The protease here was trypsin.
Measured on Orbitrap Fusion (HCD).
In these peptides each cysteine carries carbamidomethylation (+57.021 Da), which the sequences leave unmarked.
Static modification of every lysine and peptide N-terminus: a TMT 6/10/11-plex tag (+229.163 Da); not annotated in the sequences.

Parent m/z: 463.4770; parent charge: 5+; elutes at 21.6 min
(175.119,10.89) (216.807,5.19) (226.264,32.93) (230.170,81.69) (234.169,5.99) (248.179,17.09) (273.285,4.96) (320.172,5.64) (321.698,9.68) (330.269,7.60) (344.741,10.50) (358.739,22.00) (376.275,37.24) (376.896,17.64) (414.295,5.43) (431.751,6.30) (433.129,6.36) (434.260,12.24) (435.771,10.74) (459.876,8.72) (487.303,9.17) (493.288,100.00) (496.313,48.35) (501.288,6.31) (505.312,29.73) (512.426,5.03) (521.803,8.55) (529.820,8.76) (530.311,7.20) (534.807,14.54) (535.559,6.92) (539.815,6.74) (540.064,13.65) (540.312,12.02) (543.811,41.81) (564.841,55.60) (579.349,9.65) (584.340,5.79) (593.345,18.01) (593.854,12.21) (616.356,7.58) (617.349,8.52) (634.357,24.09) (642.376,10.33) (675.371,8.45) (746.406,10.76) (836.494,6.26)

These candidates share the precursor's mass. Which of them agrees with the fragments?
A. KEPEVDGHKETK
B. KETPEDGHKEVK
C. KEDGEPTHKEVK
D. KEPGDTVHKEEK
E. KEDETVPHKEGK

KEPGDTVHKEEK, listed as D.

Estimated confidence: 99%
Assigned peaks:
- y1, 376.275
- y2, 505.312
- y3, 634.357
- y4²⁺, 496.313
- y5²⁺, 564.841
- y5³⁺, 376.896
- b2²⁺, 358.739
- b4²⁺, 435.771
- b5²⁺, 493.288
- b6²⁺, 543.811
- b7²⁺, 593.345
- y2-H2O, 487.303
- b6-H2O²⁺, 534.807
- b7-H2O²⁺, 584.340
- p-H2O⁵⁺, 459.876
- intact tag, 230.170